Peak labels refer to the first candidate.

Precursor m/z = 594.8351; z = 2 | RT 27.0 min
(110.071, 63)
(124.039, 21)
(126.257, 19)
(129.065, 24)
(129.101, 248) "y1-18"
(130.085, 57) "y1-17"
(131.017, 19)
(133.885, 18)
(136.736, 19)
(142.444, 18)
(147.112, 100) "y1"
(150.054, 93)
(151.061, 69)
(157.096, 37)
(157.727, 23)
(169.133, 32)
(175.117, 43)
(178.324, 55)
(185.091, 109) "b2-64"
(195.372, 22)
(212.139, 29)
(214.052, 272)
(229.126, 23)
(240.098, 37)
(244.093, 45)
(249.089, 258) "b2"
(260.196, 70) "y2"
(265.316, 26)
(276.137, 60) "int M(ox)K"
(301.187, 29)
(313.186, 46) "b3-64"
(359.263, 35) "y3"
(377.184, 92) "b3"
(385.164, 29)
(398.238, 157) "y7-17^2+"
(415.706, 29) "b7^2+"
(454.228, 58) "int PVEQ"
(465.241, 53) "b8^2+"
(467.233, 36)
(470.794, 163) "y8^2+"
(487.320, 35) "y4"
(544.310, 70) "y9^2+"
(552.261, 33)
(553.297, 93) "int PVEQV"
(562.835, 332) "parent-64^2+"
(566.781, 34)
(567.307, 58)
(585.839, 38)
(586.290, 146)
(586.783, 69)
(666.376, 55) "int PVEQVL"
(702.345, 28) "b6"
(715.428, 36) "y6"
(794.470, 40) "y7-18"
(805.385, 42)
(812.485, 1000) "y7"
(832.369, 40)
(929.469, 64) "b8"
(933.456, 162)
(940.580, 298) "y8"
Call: TM(ox)KPVEQVLK
How sure: secure
Other candidates: n/a
Mods: oxidation on M2; Matched intensity: 68%; Bonds covered: 8 of 9; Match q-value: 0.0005; Neutral mass: 1187.656 Da

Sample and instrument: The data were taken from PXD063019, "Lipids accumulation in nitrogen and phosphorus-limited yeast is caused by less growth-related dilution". The study covers Yarrowia lipolytica and Rhodotorula toruloides. Digest: trypsin. Ions fragmented via HCD.